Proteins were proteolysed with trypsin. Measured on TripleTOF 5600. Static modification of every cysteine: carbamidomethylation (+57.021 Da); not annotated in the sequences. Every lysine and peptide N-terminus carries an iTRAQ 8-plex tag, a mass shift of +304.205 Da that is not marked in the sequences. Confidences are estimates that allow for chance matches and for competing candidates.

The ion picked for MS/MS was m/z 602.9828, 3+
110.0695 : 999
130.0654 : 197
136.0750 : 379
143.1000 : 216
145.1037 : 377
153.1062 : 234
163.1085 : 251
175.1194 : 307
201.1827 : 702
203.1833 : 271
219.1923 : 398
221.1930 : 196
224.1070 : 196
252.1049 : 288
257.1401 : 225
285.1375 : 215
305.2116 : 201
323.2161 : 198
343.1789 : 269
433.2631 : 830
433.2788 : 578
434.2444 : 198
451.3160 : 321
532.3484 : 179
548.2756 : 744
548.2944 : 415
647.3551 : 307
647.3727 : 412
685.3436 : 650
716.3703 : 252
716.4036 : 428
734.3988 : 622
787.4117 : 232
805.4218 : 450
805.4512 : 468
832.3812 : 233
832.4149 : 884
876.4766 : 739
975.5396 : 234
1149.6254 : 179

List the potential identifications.
QVDSAAVFHNASTR - 99%

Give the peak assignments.
110.0695 immonium H | 175.1194 y1 | 257.1401 internal FH-CO | 285.1375 internal FH | 343.1789 y6(2+) | 433.2788 b1 | 434.2444 y4 | 532.3484 b2 | 548.2756 y5 | 647.3727 b3 | 685.3436 y6 | 716.4036 b4-H2O | 734.3988 b4 | 787.4117 b5-H2O | 805.4218 b5 | 832.4149 y7 | 876.4766 b6 | 975.5396 b7

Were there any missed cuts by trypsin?
The peptide contains none.

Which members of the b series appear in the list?
b1, b2, b3, b4, b5, b6 and b7.